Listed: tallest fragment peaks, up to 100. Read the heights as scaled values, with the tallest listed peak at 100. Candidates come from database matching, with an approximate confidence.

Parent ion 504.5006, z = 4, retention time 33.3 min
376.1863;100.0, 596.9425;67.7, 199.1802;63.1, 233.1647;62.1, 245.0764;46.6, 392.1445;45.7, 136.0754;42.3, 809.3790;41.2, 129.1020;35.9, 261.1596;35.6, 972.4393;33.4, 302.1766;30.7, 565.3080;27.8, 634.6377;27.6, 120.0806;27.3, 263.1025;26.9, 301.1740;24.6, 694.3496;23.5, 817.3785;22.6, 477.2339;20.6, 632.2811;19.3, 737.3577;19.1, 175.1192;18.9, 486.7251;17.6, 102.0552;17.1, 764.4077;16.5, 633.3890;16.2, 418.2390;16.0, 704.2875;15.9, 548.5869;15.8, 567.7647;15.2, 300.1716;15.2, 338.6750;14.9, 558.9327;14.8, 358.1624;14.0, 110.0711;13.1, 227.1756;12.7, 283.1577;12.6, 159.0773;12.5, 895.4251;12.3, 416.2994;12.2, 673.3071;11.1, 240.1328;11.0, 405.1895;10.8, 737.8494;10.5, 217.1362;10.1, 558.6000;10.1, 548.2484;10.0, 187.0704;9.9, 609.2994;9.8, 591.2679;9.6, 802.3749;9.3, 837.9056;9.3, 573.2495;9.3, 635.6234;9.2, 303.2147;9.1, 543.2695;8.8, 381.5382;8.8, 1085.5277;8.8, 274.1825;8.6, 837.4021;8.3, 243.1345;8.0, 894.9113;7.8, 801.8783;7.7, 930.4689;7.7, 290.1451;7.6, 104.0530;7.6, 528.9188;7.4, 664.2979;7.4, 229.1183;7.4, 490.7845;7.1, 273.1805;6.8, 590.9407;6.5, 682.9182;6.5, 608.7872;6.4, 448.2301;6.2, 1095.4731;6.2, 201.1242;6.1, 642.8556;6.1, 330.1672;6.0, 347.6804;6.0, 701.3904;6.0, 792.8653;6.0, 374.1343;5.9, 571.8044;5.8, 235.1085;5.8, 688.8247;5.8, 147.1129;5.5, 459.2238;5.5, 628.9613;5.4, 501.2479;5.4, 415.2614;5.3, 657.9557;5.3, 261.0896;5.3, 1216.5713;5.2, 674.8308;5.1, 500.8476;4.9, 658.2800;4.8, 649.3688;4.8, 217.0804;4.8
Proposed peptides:
  LLDAEKEMLYDEFKDR, 99%
PTMs: none; Elemental formula: C89H139N21O30S; Calculated mass: 2013.9717 Da; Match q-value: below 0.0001; From protein: Transcription termination/antitermination protein NusA (nusA, B2UQQ4); Organism: Akkermansia muciniphila; Order taken from the database: none
Fragment ions:
175.12 y1
290.15 y2
418.24 y3
565.31 y4
283.16 y4(2+)
694.35 y5
347.68 y5(2+)
809.38 y6
405.19 y6(2+)
972.44 y7
486.73 y7(2+)
1085.53 y8
543.27 y8(2+)
1216.57 y9
608.79 y9(2+)
673.31 y10(2+)
737.36 y11(2+)
801.88 y12(2+)
837.40 y13(2+)
558.60 y13(3+)
894.91 y14(2+)
596.94 y14(3+)
634.64 y15(3+)
227.18 b2
930.47 b8
338.68 y5-18(2+)
664.30 y10-18(2+)
792.87 y12-18(2+)
199.18 a2
374.13 int DEF-18
392.14 int DEF
102.06 immonium E
104.05 immonium M
120.08 immonium F
136.08 immonium Y
558.93 y13(3+) isotope
802.37 y12(2+) isotope
837.91 y13(2+) isotope

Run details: The sample was taken from Akkermansia muciniphila ATCC BAA-835. Conditions of this sample: strain: MucT (ATCC BAA-835); material: cells; medium: basal medium; treatment: vehicle control; time: 12 h. Digestion of the proteins employed trypsin. Note that the data were acquired on Orbitrap Exploris 480 with HCD fragmentation.